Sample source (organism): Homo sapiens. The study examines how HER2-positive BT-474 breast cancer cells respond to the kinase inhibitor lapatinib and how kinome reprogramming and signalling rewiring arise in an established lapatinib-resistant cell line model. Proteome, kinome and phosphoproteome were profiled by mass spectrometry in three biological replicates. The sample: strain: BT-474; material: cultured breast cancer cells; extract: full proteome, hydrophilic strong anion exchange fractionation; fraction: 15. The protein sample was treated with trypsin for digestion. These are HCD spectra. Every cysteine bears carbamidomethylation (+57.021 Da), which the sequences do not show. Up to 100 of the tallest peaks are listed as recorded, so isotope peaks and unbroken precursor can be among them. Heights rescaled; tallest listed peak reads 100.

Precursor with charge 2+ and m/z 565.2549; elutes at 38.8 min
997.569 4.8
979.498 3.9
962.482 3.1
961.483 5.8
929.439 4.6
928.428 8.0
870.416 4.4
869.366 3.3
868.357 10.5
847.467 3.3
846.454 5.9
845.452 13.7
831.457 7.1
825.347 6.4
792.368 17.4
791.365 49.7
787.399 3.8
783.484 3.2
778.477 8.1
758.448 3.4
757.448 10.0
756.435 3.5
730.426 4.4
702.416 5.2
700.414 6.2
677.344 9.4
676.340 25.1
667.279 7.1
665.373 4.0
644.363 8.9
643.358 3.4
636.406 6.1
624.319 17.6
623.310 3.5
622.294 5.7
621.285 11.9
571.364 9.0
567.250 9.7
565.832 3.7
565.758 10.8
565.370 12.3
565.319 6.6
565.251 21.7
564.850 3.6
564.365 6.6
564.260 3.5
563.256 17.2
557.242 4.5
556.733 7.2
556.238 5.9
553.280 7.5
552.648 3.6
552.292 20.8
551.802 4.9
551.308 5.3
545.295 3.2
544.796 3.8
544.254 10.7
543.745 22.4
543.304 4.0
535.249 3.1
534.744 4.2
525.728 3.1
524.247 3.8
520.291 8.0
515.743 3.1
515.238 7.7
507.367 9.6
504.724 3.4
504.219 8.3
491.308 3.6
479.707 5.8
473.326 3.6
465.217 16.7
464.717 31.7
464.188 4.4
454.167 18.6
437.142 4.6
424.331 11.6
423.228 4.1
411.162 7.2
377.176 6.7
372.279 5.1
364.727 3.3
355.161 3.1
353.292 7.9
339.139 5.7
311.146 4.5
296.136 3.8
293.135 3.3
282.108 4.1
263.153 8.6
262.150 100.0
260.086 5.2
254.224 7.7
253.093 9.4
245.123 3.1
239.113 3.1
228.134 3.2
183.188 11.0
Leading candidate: (+43.01)-GTHDLWDSR
Confidence: 0.99
Mods: carbamylation on the N-terminus; Chemical formula: C47H68N16O17; Calculated mass: 1128.4948 Da; Precursor error: +0.4 ppm; Intensity explained: 47%; Backbone bonds with an ion: 7 of 8; From protein: 1,4-alpha-glucan-branching enzyme (GBE1, Q04446); Position in protein: 317-325; Taxon: Homo sapiens; Neutral mass: 1128.495 Da
Fragment matches:
m/z 262.15: y2
m/z 377.18: y3
m/z 563.26: y4
m/z 676.34: y5
m/z 791.37: y6
m/z 928.43: y7
m/z 464.72: y7^2
m/z 515.24: y8^2
m/z 339.14: b3
m/z 454.17: b4
m/z 567.25: b5
m/z 868.36: b7
m/z 245.12: y2-NH3
m/z 311.15: a3
m/z 565.25: precursor^2
m/z 239.11: internal TH
m/z 253.09: internal HD
m/z 263.15: y2 13C
m/z 465.22: y7^2 13C
m/z 515.74: y8^2 13C
m/z 564.26: y4 13C
m/z 565.76: precursor^2 13C
m/z 677.34: y5 13C
m/z 792.37: y6 13C
m/z 869.37: b7 13C
m/z 929.44: y7 13C